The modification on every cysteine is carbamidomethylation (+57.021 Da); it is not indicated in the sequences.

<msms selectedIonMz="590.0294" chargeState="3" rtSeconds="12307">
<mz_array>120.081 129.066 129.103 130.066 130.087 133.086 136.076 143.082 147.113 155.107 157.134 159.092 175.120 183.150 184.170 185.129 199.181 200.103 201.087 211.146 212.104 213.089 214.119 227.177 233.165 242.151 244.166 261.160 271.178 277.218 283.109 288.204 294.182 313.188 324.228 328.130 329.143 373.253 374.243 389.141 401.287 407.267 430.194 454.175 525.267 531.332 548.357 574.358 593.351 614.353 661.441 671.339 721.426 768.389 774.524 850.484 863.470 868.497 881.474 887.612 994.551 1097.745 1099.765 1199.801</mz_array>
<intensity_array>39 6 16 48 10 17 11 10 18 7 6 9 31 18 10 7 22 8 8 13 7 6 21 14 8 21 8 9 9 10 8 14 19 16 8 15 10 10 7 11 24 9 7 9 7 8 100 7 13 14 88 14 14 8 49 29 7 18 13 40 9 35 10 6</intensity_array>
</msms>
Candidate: GAIAEQTPILLLFLLR
Chance of being right: 0.99
Competing matches: none in contention
Mods: none; Elemental formula: C84H142N20O21; Calculated monoisotopic mass: 1767.0658 Da; Precursor error: +0.3 ppm; Explained intensity: 61%; From protein: Leucine-rich PPR motif-containing protein, mitochondrial (LRPPRC, P42704); Measured neutral mass: 1767.066 Da
Labelled peaks:
Imm-F: 120.08
b2: 129.07
internal-AI-CO: 157.13
y1: 175.12
internal-PI-CO: 183.15
internal-AI: 185.13
internal-IL-CO: 199.18
internal-AE: 201.09
internal-PI: 211.15
internal-IL: 227.18
internal-LF-CO: 233.17
b3: 242.15
internal-LF: 261.16
y2-NH3: 271.18
y2: 288.20
b4: 313.19
internal-PIL: 324.23
internal-LLF: 374.24
y3: 401.29
internal-AEQT: 430.19
y4-NH3: 531.33
y4: 548.36
y5: 661.44
b7: 671.34
b8: 768.39
y6: 774.52
b9-H2O: 863.47
b9: 881.47
y7: 887.61
b10: 994.55
y9: 1097.75

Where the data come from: Source species: Homo sapiens. Dissociation method: HCD.